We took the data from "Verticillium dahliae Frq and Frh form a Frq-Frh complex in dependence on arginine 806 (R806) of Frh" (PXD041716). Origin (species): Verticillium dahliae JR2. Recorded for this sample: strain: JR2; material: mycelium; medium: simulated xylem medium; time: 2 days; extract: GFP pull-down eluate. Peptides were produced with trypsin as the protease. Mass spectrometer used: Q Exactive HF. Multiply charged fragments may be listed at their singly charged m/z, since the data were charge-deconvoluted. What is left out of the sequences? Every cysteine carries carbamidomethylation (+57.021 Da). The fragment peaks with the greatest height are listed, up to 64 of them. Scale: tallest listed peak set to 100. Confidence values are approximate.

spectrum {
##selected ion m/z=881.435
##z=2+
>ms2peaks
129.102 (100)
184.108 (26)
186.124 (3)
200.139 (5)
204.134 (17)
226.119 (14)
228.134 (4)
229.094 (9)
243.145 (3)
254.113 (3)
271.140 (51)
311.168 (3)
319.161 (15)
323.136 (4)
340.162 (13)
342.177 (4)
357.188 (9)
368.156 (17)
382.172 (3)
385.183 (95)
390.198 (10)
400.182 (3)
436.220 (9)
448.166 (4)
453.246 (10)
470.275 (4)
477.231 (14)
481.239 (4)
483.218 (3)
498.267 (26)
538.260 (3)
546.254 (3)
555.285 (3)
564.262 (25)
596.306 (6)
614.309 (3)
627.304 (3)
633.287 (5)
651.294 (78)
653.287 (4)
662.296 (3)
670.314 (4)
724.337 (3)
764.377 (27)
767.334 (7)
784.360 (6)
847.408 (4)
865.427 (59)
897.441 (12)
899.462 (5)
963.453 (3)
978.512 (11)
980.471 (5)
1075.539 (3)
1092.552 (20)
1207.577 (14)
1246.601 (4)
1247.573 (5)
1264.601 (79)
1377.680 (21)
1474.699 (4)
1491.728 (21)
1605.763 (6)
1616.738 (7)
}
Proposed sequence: unassigned
Neutral mass: 1760.855 Da